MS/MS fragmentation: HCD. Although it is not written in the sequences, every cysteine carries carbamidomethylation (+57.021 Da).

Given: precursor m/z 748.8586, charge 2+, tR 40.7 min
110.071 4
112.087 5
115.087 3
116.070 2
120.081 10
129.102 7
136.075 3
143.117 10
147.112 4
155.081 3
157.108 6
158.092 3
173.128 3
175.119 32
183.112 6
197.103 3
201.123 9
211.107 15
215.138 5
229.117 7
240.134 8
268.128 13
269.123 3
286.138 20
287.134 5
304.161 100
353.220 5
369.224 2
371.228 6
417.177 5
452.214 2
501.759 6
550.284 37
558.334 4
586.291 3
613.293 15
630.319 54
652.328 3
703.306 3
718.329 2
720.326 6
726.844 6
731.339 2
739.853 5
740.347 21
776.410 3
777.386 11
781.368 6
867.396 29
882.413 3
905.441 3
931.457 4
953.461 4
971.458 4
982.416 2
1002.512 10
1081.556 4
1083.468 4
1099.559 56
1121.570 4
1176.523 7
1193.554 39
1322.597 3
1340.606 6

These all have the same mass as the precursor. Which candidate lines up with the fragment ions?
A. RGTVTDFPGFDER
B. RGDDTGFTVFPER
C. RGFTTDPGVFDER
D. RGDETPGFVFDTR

A
Series b and y, matched ions: 12 for A, 5 for B, 6 for C and 3 for D.

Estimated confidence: confident
Fragment ions:
y1 +R 175.119
y2 +E 304.161
y6 720.326
y7 +F 867.396
y8 +D 982.416
y9 +T 1083.468
y12 +GTV 1340.606
b6 630.319
b7 +F 777.386
b9 +PG 931.457
b11 +FD 1193.554
b12 +E 1322.597
y1-H2O 157.108
y1-NH3 158.092
y2-NH3 287.134
y6-NH3 703.306
b2-NH3 197.103
b6-NH3 613.293
b11-NH3 1176.523
precursor-H2O++ 739.853
precursor-NH3++ 740.347
internal PG 155.081
internal TV-CO 173.128
internal TV-H2O 183.112
internal TV 201.123
internal DFPG 417.177
immonium R-NH3 112.087
immonium F 120.081